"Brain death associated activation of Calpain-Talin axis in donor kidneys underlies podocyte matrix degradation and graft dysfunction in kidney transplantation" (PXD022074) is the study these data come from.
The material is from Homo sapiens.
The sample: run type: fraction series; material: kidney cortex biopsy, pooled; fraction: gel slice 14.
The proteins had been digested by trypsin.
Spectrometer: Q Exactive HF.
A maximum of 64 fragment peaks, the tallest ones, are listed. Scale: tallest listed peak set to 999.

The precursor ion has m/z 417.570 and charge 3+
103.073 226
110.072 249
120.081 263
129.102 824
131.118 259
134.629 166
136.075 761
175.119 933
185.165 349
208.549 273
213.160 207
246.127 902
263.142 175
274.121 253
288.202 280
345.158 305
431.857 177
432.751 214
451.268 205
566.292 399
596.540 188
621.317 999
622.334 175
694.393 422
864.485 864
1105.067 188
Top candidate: LC(cam)LAVKDYIR (prob. 99%)
Elemental formula: C56H95N15O15S; Cleavages seen: 7 of 9; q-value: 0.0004; Protein's organism: Homo sapiens; Order taken from the database: L1-C2, A4-V5
Fragment assignments: {"y1": 175.12, "y2": 288.20, "y3": 451.27, "y4": 566.29, "y5": 694.39, "y7": 864.49, "y7²⁺": 432.75, "b2": 274.12, "a2": 246.13, "internal C(cam)LA": 345.16, "imm(Y)": 136.08}